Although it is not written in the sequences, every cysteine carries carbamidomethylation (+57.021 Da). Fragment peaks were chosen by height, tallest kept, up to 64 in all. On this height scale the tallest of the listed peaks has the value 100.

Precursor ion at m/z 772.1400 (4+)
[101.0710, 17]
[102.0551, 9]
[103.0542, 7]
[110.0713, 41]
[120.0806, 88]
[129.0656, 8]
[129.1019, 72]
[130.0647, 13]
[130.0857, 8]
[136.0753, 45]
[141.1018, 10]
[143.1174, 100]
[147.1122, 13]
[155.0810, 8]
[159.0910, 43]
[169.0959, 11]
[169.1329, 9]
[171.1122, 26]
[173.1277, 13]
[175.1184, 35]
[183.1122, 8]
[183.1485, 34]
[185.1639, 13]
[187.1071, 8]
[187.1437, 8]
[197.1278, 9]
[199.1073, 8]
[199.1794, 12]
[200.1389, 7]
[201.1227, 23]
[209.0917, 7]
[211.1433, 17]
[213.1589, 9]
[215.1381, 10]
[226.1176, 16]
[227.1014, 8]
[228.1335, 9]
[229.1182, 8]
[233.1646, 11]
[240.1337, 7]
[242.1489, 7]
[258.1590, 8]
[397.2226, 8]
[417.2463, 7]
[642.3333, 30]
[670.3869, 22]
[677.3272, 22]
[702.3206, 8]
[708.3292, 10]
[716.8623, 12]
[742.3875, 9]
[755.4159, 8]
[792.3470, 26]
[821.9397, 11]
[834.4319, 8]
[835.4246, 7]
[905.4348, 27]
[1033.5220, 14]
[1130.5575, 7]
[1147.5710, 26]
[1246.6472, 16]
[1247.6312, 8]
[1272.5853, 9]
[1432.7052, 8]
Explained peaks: 175.12 y1, 417.25 y3, 677.33 y5, 792.35 y6, 905.43 y7, 1033.52 y8, 1147.57 y9, 1246.65 y10, 1432.71 y11, 716.86 y11^2, 821.94 y13^2, 171.11 b2, 1130.56 y9-NH3, 143.12 a2, 183.15 internal LP-CO, 200.14 internal LN-CO, 201.12 internal DL-CO, 211.14 internal LP, 228.13 internal LN, 229.12 internal DL, 397.22 internal PIW, 102.06 E immonium, 110.07 H immonium, 136.08 Y immonium, 159.09 W immonium
What it could be:
#1 AVDDLNLHSYSN[+0.9840]LPIWVNKLDMEIER (uncertain)
#2 AVDDLN[+0.9840]LHSYSNLPIWVNKLDMEIER (outside chance)
#3 AVDDLNLHSYSNLPIWVNKLDMEIER with an M+1 precursor (outside chance)
Species: Homo sapiens
Precursor neutral mass: 3084.531 Da

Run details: Sample source (organism): Homo sapiens. Recorded for this sample: material: fibroblast cells; treatment: interleukin 1-beta; extract: nuclear protein fraction; method: data-dependent LC-MS/MS, Q Exactive, label-free. The digestion used trypsin. Fragmentation by HCD.